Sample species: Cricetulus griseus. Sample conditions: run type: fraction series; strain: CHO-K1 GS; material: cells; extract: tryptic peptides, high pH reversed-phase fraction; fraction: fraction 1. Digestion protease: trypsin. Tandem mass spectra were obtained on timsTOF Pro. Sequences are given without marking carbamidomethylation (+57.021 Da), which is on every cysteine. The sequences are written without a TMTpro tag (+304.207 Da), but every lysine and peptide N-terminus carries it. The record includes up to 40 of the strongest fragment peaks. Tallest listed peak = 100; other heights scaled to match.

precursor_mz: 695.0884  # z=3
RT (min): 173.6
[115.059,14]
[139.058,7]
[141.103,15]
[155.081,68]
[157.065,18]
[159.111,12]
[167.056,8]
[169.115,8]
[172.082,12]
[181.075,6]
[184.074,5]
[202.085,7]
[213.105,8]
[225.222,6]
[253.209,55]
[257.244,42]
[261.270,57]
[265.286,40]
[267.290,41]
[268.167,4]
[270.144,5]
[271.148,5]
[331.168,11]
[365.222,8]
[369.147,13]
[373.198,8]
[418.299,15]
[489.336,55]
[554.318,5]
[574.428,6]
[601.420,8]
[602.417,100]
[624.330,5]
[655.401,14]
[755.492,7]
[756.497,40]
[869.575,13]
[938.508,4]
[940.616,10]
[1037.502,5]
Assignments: 418.299: b_1 | 489.336: b_2 | 602.417: b_3 | 756.497: b_5 | 869.575: b_6 | 940.616: b_7 | 574.428: a_3 | 268.167: int. IPG
Possible identities:
  IAIPGLAGAGNSVLLVSNL, likely